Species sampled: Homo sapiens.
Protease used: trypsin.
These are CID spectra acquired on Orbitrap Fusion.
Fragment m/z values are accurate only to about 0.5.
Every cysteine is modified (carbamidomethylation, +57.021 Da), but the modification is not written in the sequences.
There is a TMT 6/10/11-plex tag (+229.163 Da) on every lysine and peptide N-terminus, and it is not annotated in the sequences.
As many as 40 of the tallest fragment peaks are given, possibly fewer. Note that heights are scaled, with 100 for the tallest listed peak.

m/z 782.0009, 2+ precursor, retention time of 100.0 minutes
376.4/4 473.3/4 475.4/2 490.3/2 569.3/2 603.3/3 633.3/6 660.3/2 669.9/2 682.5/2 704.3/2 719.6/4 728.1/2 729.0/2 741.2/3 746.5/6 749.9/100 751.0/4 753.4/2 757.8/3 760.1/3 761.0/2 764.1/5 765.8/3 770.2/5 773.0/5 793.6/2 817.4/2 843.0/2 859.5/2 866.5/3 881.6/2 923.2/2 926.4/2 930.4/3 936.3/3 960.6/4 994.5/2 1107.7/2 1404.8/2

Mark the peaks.
y4 (633.3); y5 (746.5); p-H2O++ (773.0); y1 (376.4); y7 (960.6); b6 (930.4); b3 (603.3); y2 (475.4); b5 (817.4)

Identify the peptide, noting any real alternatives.
M(ox)LITILGTVK
Probability: 99%

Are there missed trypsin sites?
No.

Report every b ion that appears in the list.
b3, b5 and b6.